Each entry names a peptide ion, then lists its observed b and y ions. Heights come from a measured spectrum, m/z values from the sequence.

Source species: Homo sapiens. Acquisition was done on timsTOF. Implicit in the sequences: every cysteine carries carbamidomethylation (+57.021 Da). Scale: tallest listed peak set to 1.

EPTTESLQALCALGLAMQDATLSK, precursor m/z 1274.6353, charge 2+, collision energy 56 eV
448.277 / 0.824 y4
519.314 / 0.933 y5
634.341 / 0.541 y6
645.273 / 0.608 b6
762.399 / 0.608 y7
886.415 / 1.000 b8
964.477 / 0.973 y9
1077.561 / 0.527 y10
1134.582 / 0.892 y11
1247.666 / 0.716 y12
1301.604 / 0.581 b12

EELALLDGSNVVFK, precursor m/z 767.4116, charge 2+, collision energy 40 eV
259.092 / 0.645 b2
372.177 / 0.589 b3
393.250 / 0.411 y3
443.214 / 1.000 b4
556.298 / 0.467 b5
669.382 / 0.514 b6
693.393 / 0.542 y6
750.414 / 0.766 y7
784.409 / 0.551 b7
865.441 / 0.421 y8
978.525 / 0.290 y9
1091.609 / 0.402 y10
1162.647 / 0.570 y11
1275.731 / 0.458 y12

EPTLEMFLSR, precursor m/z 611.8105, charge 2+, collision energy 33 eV
375.235 / 0.073 y3
522.303 / 0.327 y4
570.277 / 0.613 b5
653.344 / 0.700 y5
782.387 / 1.000 y6
895.471 / 0.567 y7
996.518 / 0.160 y8

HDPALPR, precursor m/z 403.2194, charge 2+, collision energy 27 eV
253.093 / 0.339 b2
272.172 / 0.315 y2
456.293 / 0.815 y4
534.267 / 0.440 b5
553.346 / 1.000 y5
631.320 / 0.560 b6
668.373 / 0.435 y6

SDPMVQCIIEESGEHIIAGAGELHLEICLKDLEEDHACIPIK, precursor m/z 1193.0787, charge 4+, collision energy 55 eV
300.119 / 0.383 b3
357.250 / 0.295 y3
431.159 / 1.000 b4
530.228 / 0.104 b5
630.364 / 0.284 y5
658.286 / 0.219 b6
701.401 / 0.137 y6
818.317 / 0.148 b7
931.401 / 0.738 b8
1082.530 / 0.175 y9
1380.688 / 0.530 y24^2

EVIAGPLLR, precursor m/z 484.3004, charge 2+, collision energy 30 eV
229.118 / 0.219 b2
288.203 / 0.263 y2
342.202 / 0.414 b3
413.239 / 0.330 b4
498.340 / 0.327 y4
555.361 / 0.660 y5
626.398 / 1.000 y6
739.482 / 0.478 y7

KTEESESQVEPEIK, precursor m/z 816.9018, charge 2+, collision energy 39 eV
486.292 / 0.723 y4
488.235 / 0.445 b4
615.335 / 0.412 y5
704.310 / 1.000 b6
714.403 / 0.210 y6
842.462 / 0.328 y7
929.494 / 0.219 y8
1058.536 / 0.681 y9
1147.511 / 0.370 b10